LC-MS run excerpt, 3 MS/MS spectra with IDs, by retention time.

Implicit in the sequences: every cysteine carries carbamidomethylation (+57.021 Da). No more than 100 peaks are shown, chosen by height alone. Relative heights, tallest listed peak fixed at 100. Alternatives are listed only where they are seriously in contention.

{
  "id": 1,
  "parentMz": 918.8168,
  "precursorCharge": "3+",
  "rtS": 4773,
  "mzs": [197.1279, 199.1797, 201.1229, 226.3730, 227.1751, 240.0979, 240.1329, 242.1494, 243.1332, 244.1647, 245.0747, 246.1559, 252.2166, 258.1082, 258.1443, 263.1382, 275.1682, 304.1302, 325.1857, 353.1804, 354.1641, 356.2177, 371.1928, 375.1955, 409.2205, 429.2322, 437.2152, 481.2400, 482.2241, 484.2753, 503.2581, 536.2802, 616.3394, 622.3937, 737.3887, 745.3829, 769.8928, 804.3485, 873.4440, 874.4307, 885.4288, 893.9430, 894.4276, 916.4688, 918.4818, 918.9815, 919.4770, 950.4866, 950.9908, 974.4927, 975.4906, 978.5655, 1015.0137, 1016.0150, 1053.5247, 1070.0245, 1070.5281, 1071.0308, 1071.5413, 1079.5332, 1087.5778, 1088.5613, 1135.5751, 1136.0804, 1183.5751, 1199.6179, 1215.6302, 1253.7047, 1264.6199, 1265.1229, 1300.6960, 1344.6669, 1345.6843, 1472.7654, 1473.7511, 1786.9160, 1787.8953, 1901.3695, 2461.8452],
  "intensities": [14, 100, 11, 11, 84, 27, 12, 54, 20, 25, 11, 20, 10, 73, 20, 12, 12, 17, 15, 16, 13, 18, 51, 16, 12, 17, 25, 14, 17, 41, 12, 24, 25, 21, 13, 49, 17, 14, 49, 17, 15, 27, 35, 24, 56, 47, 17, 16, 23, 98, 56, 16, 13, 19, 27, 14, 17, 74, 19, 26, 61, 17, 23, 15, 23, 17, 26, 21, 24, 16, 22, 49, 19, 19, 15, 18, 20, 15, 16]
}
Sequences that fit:
1) LLEQLQEIGQEKEQLTQELQEAR selected as M+1 [good, 90%]
Mods: none | Elemental formula: C117H197N33O43 | Source protein: GRIP1-associated protein 1 (GRIPAP1, Q4V328) | Taxon: Homo sapiens
Ion assignments:
- 199.1797: a2+
- 227.1751: b2+
- 240.0979: int(EQ-H2O)
- 240.1329: int(EK-H2O)
- 242.1494: int(QL)
- 243.1332: int(LE)
- 246.1559: y2+
- 258.1082: int(EQ)
- 258.1443: int(EK)
- 353.1804: int(LEQ-H2O)
- 356.2177: b3+
- 371.1928: int(LEQ)
- 375.1955: y3+
- 484.2753: b4+
- 503.2581: y4+
- 616.3394: y5+
- 745.3829: y6+
- 769.8928: b13++
- 873.4440: y7+
- 885.4288: y15-NH3++
- 893.9430: y15++
- 918.4818: precursor+++
- 950.4866: y16++
- 950.9908: y16++ isotope
- 974.4927: y8+
- 975.4906: y8+ isotope
- 1015.0137: y17++
- 1070.0245: y18-H2O++
- 1070.5281: y18-H2O++ isotope
- 1087.5778: y9+
- 1135.5751: y19++
- 1136.0804: y19++ isotope
- 1199.6179: y20++
- 1215.6302: y10+
- 1264.6199: b11-NH3+
- 1344.6669: y11+
- 1472.7654: y12+
- 1786.9160: y15+

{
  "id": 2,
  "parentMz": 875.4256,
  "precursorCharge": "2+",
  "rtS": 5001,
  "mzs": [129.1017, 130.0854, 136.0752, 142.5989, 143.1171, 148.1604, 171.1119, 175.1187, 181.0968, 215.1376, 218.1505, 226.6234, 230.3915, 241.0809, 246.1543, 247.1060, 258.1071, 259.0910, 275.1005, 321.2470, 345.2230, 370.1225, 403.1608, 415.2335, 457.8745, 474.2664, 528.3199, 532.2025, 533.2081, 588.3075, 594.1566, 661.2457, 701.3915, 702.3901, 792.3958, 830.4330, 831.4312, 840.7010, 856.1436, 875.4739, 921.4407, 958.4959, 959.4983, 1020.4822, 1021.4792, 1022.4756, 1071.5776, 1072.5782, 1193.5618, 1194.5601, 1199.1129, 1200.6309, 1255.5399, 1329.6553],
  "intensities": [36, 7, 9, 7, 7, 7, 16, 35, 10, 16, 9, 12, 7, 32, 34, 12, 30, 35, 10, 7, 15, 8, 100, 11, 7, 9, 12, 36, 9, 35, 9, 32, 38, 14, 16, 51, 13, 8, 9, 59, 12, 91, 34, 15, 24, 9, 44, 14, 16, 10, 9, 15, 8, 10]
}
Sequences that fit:
1) QYQEEIQELNEVAR selected as M+1 [good, 90%]
Mods: none | Elemental formula: C74H117N21O28 | Source protein: FGFR1 oncogene partner 2 (FGFR1OP2, Q9NVK5) | Taxon: Homo sapiens
Ion assignments:
- 136.0752: imm(Y)
- 143.1171: int(VA-CO)
- 171.1119: int(VA)
- 175.1187: y1+
- 241.0809: int(EE-H2O)
- 246.1543: y2+
- 258.1071: int(QE)
- 259.0910: int(EE)
- 275.1005: b2-NH3+
- 345.2230: y3+
- 403.1608: b3-NH3+
- 474.2664: y4+
- 532.2025: b4-NH3+
- 533.2081: b4-NH3+ isotope
- 588.3075: y5+
- 661.2457: b5-NH3+
- 701.3915: y6+
- 702.3901: y6+ isotope
- 830.4330: y7+
- 831.4312: y7+ isotope
- 958.4959: y8+
- 959.4983: y8+ isotope
- 1071.5776: y9+
- 1072.5782: y9+ isotope
- 1200.6309: y10+
- 1329.6553: y11+

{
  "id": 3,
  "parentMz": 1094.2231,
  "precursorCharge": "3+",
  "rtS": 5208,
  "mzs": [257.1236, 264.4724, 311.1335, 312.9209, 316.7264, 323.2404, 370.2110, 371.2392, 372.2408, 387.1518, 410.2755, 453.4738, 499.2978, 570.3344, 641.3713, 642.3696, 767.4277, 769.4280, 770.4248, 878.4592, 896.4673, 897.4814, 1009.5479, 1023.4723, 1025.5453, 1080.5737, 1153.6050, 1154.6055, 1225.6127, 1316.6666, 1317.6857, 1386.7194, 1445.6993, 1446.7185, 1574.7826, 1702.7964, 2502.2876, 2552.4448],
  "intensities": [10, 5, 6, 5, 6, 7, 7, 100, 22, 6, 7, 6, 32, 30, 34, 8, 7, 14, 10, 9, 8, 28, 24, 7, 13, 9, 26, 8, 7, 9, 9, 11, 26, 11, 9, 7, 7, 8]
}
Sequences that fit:
1) GPLGLTDLELAQQLQQEEYQQQQAAQPVR selected as M+1 [good, 90%]
Mods: none | Elemental formula: C141H227N41O49 | Source protein: Ubiquitin carboxyl-terminal hydrolase MINDY-1 (MINDY1, Q8N5J2) | Taxon: Homo sapiens
Ion assignments:
- 257.1236: int(QQ)
- 371.2392: y3+
- 372.2408: y3+ isotope
- 387.1518: int(QEE)
- 499.2978: y4+
- 570.3344: y5+
- 641.3713: y6+
- 642.3696: y6+ isotope
- 767.4277: b8+
- 769.4280: y7+
- 770.4248: y7+ isotope
- 878.4592: b9-H2O+
- 896.4673: b9+
- 897.4814: y8+
- 1009.5479: b10+
- 1025.5453: y9+
- 1153.6050: y10+
- 1154.6055: y10+ isotope
- 1316.6666: y11+
- 1445.6993: y12+
- 1702.7964: y14+

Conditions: Organism: Homo sapiens. Sample conditions: clinical group: rheumatoid arthritis; material: CD19+ B cells; treatment: tocilizumab; time: 4 months; method: LC-MS/MS Q Exactive. The peptides result from digestion with trypsin. MS/MS fragmentation: HCD.